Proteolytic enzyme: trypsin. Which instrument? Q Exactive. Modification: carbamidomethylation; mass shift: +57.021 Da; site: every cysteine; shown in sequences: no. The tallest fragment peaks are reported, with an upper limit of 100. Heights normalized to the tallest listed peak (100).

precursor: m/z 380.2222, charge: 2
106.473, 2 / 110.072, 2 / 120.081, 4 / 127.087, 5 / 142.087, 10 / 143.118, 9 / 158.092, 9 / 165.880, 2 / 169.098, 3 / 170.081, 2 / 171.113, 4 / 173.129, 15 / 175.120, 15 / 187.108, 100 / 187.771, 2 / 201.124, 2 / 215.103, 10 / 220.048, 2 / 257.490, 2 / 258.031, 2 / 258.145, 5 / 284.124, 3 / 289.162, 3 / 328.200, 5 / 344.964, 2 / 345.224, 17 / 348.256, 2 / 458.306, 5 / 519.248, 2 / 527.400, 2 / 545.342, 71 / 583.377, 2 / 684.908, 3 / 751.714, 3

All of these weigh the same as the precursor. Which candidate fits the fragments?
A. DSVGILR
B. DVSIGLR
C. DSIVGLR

Answer B: DVSIGLR. The b and y ions that match come to 2 for A, 5 for B and 2 for C.

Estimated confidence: confident, 99%
Peak annotations: {"143.12": "internal-IG-CO", "158.09": "y1-NH3", "171.11": "internal-IG", "173.13": "internal-SI-CO", "175.12": "y1", "187.11": "a2", "201.12": "internal-SI", "215.10": "b2", "258.15": "internal-SIG", "284.12": "b3-H2O", "328.20": "y3-NH3", "345.22": "y3", "458.31": "y4", "545.34": "y5"}